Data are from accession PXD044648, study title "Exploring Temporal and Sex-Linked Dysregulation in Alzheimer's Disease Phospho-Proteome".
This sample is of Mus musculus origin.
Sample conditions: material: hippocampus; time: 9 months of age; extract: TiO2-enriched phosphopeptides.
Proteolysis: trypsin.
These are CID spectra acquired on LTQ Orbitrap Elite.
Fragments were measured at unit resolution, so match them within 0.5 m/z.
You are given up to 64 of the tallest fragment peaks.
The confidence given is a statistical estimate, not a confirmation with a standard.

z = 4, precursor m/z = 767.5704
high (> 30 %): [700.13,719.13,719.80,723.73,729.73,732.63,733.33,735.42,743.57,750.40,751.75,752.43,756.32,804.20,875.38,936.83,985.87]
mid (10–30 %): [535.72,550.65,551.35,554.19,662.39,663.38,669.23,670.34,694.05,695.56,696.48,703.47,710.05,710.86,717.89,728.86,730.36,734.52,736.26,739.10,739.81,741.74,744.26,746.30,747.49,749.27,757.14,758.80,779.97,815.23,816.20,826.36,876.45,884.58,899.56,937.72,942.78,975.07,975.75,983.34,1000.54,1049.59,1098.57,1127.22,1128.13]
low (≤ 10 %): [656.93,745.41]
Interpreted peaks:
b8-NH3: 669.23
b14^2: 695.56
precursor-H3PO4^4: 743.57
y19^3: 751.75
b9: 815.23
b17^2: 884.58
y8: 983.34
y16^2: 985.87
b12: 1098.57
y19^2: 1127.22
Best match: RGGGGGDEEPGEYQHIQTESPES[+79.9663]ADEQK [0.70]; alternatively RGGGGGDEEPGEYQHIQTES[+79.9663]PESADEQK [0.15]
Positional isomers that this scan does not fully resolve.
Protein match: A-kinase anchor protein 12 (Akap12, Q9WTQ5) | Species: Mus musculus